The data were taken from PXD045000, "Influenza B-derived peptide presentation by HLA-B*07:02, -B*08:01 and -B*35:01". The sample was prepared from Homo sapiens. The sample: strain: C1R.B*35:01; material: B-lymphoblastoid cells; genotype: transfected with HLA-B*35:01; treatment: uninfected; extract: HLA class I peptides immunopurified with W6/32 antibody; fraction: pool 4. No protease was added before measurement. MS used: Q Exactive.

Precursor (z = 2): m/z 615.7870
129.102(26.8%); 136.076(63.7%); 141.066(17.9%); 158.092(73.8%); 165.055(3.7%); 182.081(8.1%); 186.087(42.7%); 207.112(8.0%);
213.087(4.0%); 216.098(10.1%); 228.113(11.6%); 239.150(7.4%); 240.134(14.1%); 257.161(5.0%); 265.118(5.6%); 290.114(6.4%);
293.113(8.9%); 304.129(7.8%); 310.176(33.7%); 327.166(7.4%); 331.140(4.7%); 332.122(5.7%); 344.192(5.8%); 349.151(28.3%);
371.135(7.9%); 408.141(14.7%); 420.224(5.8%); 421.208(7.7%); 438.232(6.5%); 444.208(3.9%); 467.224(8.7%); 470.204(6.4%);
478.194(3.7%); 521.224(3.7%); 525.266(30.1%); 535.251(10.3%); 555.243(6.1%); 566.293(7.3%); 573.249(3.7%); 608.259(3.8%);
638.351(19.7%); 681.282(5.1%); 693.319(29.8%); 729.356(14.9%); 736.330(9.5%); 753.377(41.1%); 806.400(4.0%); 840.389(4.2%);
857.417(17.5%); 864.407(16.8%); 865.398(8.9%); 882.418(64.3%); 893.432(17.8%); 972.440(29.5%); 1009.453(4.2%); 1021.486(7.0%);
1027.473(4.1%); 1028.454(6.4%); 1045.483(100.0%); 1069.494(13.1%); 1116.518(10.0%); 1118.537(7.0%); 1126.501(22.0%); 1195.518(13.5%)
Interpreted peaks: y1 +Y at 182.08, y2 +K at 310.18, y3 +Q at 438.23, y4 +S at 525.27, y5 +L at 638.35, y6 +D at 753.38, y7 +E at 882.42, y8 +Y at 1045.48, y9 +A at 1116.52, b2 +NA at 186.09, b3 +Y at 349.15, b4 +E at 478.19, y3-H2O at 420.22, y3-NH3 at 421.21, y7-H2O at 864.41, y7-NH3 at 865.40, y8-H2O at 1027.47, y8-NH3 at 1028.45, b3-H2O at 331.14, b3-NH3 at 332.12, a2 at 158.09, int SQ at 216.10, int QK at 257.16, int YE-CO at 265.12, int YE at 293.11, int SQK at 344.19, int YED at 408.14, int DLSQ at 444.21, int YEDL at 521.22, imm Y at 136.08
Call: NAYEDLSQKY
Match confidence: very strong
Alternatives: n/a
Calculated mass: 1229.5564 Da; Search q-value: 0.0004; Species: Homo sapiens; Measured neutral mass: 1229.559 Da
Likely interfering peptide: YPDQYVREY (2+), giving y3 at 467.22, y4 at 566.29, y5 at 729.36, y6 at 857.42, y7 at 972.44, y8 at 1069.49